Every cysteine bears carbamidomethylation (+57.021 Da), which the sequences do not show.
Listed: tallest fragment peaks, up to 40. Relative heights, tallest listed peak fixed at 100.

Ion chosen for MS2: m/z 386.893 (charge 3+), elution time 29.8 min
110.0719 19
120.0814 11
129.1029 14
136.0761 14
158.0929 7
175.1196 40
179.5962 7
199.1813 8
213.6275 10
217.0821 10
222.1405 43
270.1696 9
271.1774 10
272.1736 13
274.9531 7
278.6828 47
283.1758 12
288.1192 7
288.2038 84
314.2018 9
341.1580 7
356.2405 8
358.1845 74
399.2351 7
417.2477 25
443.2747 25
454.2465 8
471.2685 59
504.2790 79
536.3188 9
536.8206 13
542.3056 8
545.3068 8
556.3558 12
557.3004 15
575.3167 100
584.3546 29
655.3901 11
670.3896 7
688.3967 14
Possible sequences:
  [Carbamyl]-ASRILASEIR 99%
Theoretical neutral mass: 1157.6517 Da | Taxon: Homo sapiens
Explained peaks: 575.3167 -> y5+; 288.2038 -> y2+; 504.2790 -> y4+; 358.1845 -> b3+; 471.2685 -> b4+; 175.1196 -> y1+; 584.3546 -> b5+; 443.2747 -> a4+; 417.2477 -> y3+; 557.3004 -> y5-H2O+; 688.3967 -> y6+; 556.3558 -> a5+; 655.3901 -> b6+; 271.1774 -> y2-NH3+; 217.0821 -> SE internal; 454.2465 -> b4-NH3+; 399.2351 -> y3-H2O+; 179.5962 -> b3++; 670.3896 -> y6-H2O+; 288.1192 -> ASE internal; 341.1580 -> b3-NH3+; 158.0929 -> y1-NH3+

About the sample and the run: The sample was taken from Homo sapiens. The fragmentation method was HCD.